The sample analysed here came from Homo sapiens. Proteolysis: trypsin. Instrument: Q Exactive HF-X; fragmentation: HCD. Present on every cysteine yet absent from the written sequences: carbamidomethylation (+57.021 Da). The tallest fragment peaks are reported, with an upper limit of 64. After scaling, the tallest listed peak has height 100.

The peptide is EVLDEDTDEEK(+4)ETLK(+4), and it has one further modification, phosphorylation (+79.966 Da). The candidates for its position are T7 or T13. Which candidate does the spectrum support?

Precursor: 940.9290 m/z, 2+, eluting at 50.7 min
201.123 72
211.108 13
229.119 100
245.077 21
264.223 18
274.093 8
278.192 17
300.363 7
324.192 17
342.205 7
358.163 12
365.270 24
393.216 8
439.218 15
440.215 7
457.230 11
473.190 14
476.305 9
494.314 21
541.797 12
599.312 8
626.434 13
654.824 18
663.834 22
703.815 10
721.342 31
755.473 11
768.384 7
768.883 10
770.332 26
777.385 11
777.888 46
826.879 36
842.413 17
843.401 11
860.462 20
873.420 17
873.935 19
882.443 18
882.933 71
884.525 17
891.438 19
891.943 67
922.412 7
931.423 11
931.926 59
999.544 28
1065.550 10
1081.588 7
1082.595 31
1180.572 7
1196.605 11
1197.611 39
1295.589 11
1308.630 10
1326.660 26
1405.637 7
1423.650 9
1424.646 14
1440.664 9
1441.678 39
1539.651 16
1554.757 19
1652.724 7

The site turns out to be T7: EVLDEDT(ph)DEEK(+4)ETLK(+4). The ion evidence from y3 at 365.270, y4 at 494.314 and y8 at 999.544 matches a modified T7 and not a modification on T13.

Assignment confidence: 0.99
Annotation:
y2: 264.223
y3: 365.270
y4: 494.314
y5: 626.434
y6: 755.473
y7: 884.525
y8: 999.544
y9: 1180.572
y10: 1295.589
y11: 1424.646
y12: 1539.651
y12^2+: 770.332
y13: 1652.724
y13^2+: 826.879
b2: 229.119
b3: 342.205
b4: 457.230
y4-H2O: 476.305
y9-H3PO4: 1082.595
y9-H3PO4^2+: 541.797
y10-H3PO4: 1197.611
y10-H3PO4^2+: 599.312
y11-H3PO4: 1326.660
y11-H3PO4^2+: 663.834
y11-H2O^2+: 703.815
y12-H3PO4: 1441.678
y12-H3PO4^2+: 721.342
y13-H3PO4: 1554.757
y13-H3PO4^2+: 777.888
b2-H2O: 211.108
b3-H2O: 324.192
b4-H2O: 439.218
a2: 201.123
prec-H3PO4^2+: 891.943
prec-H2O^2+: 931.926
internal DE: 245.077
internal LDE: 358.163
internal LDED: 473.190